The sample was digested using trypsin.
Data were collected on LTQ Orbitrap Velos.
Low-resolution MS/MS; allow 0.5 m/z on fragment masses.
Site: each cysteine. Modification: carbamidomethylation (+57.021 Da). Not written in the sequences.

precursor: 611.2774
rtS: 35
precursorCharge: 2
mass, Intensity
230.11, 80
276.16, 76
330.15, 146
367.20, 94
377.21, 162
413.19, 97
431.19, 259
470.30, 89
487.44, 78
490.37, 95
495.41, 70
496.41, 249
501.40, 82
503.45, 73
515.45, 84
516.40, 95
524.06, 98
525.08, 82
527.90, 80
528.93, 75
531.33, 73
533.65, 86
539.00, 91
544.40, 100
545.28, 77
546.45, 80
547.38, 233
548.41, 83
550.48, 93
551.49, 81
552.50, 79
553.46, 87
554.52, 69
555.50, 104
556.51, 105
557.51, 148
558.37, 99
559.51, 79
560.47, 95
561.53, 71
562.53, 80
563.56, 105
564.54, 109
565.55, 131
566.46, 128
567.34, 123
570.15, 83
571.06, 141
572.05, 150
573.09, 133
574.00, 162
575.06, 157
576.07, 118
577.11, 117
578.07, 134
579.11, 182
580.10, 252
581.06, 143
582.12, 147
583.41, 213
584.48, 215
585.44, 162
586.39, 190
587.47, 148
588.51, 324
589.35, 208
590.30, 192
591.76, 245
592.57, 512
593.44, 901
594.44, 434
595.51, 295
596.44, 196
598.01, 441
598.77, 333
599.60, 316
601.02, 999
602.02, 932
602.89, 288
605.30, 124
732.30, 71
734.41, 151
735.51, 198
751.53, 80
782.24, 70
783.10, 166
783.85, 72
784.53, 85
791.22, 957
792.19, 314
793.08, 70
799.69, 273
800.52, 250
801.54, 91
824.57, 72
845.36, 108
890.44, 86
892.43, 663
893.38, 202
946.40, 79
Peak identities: 276.16 is y2, 330.15 is b3, 377.21 is y3, 413.19 is b4-18, 431.19 is b4, 490.37 is y4, 605.30 is y5, 732.30 is b7, 734.41 is y6, 791.22 is y7, 792.19 is y7 13C, 845.36 is b8, 892.43 is y8, 893.38 is y8 13C, 946.40 is b9
Likeliest peptide: DDVTGEDLTTR
Conf.: 99%
Lower-ranked matches: none in contention
Modifications: none
Molecular formula: C48H80N14O23
Mass error: -9.7 ppm
Bond coverage: 7 of 10
Order taken from the database: D1-V3, T10-R11